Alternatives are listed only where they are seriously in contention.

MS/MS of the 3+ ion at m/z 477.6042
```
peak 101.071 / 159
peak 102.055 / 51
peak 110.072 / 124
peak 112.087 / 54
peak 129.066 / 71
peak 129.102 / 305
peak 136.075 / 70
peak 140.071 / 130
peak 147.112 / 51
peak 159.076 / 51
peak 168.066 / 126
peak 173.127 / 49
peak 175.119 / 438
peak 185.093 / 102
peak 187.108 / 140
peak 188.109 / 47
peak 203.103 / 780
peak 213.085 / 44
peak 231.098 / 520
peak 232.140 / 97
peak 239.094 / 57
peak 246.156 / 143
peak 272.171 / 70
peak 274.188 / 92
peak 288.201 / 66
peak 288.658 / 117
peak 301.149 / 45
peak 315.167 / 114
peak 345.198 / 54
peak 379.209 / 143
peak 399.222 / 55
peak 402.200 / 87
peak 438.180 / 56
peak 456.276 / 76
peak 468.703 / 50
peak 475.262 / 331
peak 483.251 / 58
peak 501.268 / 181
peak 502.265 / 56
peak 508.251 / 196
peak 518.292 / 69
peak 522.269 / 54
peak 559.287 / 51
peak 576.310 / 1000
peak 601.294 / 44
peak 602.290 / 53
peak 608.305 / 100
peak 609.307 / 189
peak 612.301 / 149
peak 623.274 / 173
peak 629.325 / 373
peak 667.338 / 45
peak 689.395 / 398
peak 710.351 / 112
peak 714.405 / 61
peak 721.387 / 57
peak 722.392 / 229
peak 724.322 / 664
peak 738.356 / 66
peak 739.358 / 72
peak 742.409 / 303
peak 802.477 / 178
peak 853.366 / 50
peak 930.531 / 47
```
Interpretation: KGDTVQIITGKDR (prob. 99%)
Modified residues: none
Molecular formula: C60H107N19O21
Calculated monoisotopic mass: 1429.7889 Da
Matched intensity: 41%
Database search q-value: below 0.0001
Protein: Large ribosomal subunit protein uL24 (rplX, Q0RRR0)
Position in protein: 10-22
Species: Frankia alni
Order taken from the database: K1-D3, G10-D12
Fragment matches: y5 (576.310), y1 (175.119), y6 (689.395), b6 (629.325), y4 (475.262), b7 (742.409), b5 (501.268), y7 (802.477), immonium Q (101.071), b6-NH3 (612.301), y5++ (288.658), b6++ (315.167), b4 (402.200), b5-H2O (483.251), y6++ (345.198), immonium R-NH3 (112.087), y5-NH3 (559.287), y8 (930.531), b3 (301.149)

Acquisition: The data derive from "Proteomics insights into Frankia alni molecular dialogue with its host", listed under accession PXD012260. Species sampled: Frankia alni ACN14a. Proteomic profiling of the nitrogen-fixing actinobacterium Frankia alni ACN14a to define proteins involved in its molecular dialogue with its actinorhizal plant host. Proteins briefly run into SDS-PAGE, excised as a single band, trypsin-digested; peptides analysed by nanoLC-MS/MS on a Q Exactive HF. Experimental condition: strain: ACN14a. Enzymatic digestion was performed using trypsin.